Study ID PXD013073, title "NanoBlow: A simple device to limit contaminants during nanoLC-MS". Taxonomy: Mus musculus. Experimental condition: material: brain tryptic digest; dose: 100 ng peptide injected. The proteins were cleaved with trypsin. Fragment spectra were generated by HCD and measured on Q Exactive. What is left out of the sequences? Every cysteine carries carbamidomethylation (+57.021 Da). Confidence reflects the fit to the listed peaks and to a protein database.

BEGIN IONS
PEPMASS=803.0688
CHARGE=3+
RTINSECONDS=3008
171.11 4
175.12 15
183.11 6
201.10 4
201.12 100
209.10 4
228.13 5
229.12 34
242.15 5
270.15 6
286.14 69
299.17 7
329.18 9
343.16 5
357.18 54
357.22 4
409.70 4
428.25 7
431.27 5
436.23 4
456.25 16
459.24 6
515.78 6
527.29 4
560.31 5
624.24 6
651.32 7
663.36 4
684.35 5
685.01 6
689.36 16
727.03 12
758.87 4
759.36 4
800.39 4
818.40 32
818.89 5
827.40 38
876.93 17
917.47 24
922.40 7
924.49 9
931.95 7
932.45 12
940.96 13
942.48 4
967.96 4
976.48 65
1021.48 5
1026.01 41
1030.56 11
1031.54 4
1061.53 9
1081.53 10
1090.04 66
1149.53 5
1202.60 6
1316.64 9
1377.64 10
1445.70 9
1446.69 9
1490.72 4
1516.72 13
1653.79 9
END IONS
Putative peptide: DLGAVAQVHAENGDIVEEEQKR
Confidence: almost certain, 99%
Modifications: none; Formula: C100H163N31O38; Cleavages seen: 18 of 21; Source protein: Dihydropyrimidinase-related protein 4 (Dpysl4, O35098); Residues: 190-211; Taxon: Mus musculus; Residues the ladder does not order: D1-L2, G13-D14, Q20-K21
Assignments:
171.11 int LG
175.12 y1+
201.12 a2+
209.10 int HA
228.13 int QV
229.12 b2+
242.15 int LGA
286.14 b3+
299.17 int VAQ
329.18 a4+
357.18 b4+
409.70 y6++
428.25 a5+
431.27 y3+
436.23 int AQVH
456.25 b5+
459.24 y7++
515.78 y8++
527.29 b6+
560.31 y4+
689.36 y5+
727.03 y20+++
758.87 y13++
800.39 y6-H2O+
818.40 y6+
818.89 y14-NH3++
827.40 y14++
876.93 y15++
917.47 y7+
931.95 y16-H2O++
932.45 y16-NH3++
940.96 y16++
967.96 y17-NH3++
976.48 y17++
1026.01 y18++
1030.56 y8+
1061.53 y19++
1081.53 y20-NH3++
1090.04 y20++
1202.60 y10+
1316.64 y11+
1377.64 b14+
1445.70 y12+
1490.72 b15+
1516.72 y13+
1653.79 y14+